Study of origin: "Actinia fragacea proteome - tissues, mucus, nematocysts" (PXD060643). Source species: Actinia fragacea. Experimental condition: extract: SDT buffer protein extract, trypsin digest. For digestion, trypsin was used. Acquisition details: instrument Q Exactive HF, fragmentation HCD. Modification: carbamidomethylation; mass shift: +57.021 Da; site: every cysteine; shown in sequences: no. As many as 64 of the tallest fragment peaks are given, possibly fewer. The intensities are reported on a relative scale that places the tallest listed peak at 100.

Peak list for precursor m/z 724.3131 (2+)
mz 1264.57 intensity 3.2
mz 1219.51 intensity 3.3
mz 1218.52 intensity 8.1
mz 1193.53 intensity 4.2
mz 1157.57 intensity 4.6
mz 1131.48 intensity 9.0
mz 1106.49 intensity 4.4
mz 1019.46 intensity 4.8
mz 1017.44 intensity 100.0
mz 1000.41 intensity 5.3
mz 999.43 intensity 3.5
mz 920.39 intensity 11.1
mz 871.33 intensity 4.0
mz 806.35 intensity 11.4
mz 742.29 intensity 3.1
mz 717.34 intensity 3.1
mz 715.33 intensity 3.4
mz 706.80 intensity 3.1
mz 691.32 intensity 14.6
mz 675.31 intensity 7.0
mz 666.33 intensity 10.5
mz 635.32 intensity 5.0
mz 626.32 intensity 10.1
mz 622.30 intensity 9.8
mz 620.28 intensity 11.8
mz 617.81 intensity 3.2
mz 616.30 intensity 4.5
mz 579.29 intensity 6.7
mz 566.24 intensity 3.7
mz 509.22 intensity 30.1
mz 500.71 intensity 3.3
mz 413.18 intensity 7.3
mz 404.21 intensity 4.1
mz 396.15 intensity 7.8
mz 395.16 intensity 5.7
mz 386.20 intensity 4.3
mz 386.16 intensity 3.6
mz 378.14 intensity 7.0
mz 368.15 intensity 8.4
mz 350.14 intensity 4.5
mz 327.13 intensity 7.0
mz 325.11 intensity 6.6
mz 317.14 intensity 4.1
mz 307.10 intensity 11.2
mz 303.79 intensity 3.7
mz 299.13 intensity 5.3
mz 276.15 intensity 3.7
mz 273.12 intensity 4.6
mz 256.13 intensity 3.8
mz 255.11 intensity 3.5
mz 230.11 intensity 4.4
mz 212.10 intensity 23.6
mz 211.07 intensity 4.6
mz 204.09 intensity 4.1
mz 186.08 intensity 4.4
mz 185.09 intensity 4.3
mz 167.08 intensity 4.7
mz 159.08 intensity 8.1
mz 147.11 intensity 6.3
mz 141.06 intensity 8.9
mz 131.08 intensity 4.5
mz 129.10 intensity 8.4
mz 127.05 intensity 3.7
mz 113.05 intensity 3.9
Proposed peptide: GTASNPNDASEQEK (0.99)
Molecular formula: C56H90N18O27; Precursor mass error: -7.3 ppm; Matched intensity: 64%; Backbone bonds with an ion: 11 of 13; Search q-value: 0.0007; Source protein: Talin-2-like (LOC116304195, A0A6P8IU60); Position in protein: 898-911; Precursor neutral mass: 1446.612 Da; Stretches of unproven order: G1-T2, S10-E11
Fragment assignments:
| m/z | ion |
|---|---|
| 129.10 | y1-18 |
| 131.08 | a2 |
| 141.06 | b2-18 |
| 147.11 | y1 |
| 159.08 | b2 |
| 212.10 | b3-18 |
| 230.11 | b3 |
| 255.11 | int(ASN-18) |
| 273.12 | int(ASN) |
| 276.15 | y2 |
| 299.13 | b4-18 |
| 317.14 | b4 |
| 327.13 | int(PND) |
| 386.20 | y3-18 |
| 395.16 | y7-17^2 |
| 404.21 | y3 |
| 413.18 | b5-18 |
| 500.71 | y9-17^2 |
| 509.22 | y9^2 |
| 566.24 | y10^2 |
| 620.28 | y5 |
| 691.32 | y6 |
| 806.35 | y7 |
| 920.39 | y8 |
| 999.43 | y9-18 |
| 1000.41 | y9-17 |
| 1017.44 | y9 |
| 1131.48 | y10 |
| 1218.52 | y11 |
Probable second peptide in the scan: SPASSSSQTPEQSR, 2+, precursor 724.83. Ions: b2 185.09, b3 256.13, y5 616.30, y6 717.34, y9 1019.46, y10 1106.49, y11 1193.53, y12 1264.57